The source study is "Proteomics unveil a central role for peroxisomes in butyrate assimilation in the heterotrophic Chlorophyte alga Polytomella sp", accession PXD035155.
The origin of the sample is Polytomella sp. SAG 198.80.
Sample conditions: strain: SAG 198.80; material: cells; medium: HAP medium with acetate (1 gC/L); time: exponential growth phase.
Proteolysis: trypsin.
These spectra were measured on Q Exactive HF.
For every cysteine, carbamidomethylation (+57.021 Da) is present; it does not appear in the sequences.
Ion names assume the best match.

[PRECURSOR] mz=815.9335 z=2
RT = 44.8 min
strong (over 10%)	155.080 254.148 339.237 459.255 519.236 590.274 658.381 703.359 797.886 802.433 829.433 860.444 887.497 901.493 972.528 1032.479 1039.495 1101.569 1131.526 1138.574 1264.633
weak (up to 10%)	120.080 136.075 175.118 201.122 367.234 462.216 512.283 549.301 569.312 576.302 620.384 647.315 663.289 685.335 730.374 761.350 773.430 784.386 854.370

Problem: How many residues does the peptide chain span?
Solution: 16 residues in total.

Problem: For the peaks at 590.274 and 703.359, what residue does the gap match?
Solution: The gap comes to 113.085. The residue that fits is leucine or isoleucine (L/I), residue mass 113.084.

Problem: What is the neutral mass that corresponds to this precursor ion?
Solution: 1629.852 Da, obtained as 2 × (m/z − 1.00728).

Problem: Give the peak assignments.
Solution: 1264.633 is y12; 1101.569 is y11; 972.528 is y10; 703.359 is y7; 590.274 is y6; 254.148 is b3; 901.493 is y9; 519.236 is y5; 339.237 is a4; 155.080 is b2; 829.433 is b8; 462.216 is y4; 136.075 is Imm-Y; 730.374 is b7; 367.234 is b4; 512.283 is b5-H2O

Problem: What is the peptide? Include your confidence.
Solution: PGVIYEAVVLAGGEEK
Probability correct: 0.99